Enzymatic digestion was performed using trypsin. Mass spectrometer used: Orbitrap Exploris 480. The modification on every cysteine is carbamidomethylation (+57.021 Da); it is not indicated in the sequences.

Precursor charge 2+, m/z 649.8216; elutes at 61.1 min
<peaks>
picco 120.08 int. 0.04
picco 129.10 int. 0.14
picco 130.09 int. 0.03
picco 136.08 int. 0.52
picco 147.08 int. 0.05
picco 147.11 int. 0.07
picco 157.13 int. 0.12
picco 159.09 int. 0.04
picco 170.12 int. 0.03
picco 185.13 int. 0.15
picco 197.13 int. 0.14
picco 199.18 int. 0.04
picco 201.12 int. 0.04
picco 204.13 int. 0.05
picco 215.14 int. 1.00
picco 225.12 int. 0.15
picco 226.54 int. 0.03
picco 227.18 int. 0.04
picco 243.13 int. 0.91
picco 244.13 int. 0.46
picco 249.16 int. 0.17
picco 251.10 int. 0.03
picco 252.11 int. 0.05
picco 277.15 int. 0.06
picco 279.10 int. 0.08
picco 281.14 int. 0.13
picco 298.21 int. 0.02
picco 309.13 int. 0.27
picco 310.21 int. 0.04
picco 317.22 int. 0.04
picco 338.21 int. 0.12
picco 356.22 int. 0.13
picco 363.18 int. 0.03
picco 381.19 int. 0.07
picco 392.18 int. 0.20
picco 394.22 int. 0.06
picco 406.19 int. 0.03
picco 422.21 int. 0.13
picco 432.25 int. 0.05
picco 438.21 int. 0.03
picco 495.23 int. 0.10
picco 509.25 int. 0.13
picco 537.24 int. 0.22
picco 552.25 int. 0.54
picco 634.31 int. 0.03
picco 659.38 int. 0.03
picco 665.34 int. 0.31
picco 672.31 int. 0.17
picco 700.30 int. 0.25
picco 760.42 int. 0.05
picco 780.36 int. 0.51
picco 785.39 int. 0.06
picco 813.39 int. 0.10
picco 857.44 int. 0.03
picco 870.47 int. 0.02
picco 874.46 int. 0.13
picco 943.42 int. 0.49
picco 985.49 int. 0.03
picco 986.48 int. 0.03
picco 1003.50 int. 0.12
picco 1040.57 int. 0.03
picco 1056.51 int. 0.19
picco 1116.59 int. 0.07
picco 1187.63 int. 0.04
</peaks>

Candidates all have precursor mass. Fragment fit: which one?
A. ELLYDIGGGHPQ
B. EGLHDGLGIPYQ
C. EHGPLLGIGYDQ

The peptide is ELLYDIGGGHPQ (A). Match counts for b and y ions: 13 for A, 2 for B and 2 for C.

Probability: 99%
Peaks accounted for: 147.08 is y1 +Q, 244.13 is y2 +P, 381.19 is y3 +H, 438.21 is y4 +G, 495.23 is y5 +G, 552.25 is y6 +G, 665.34 is y7 +I, 780.36 is y8 +D, 943.42 is y9 +Y, 1056.51 is y10 +L, 243.13 is b2 +EL, 356.22 is b3 +L, 634.31 is b5 +YD, 363.18 is y3-18, 225.12 is b2-18, 338.21 is b3-18, 215.14 is a2, 199.18 is internal LL-28, 227.18 is internal LL, 249.16 is internal LY-28, 251.10 is internal YD-28, 252.11 is internal GGH, 277.15 is internal LY, 279.10 is internal YD, 309.13 is internal GGGH, 392.18 is internal LYD, 136.08 is immonium Y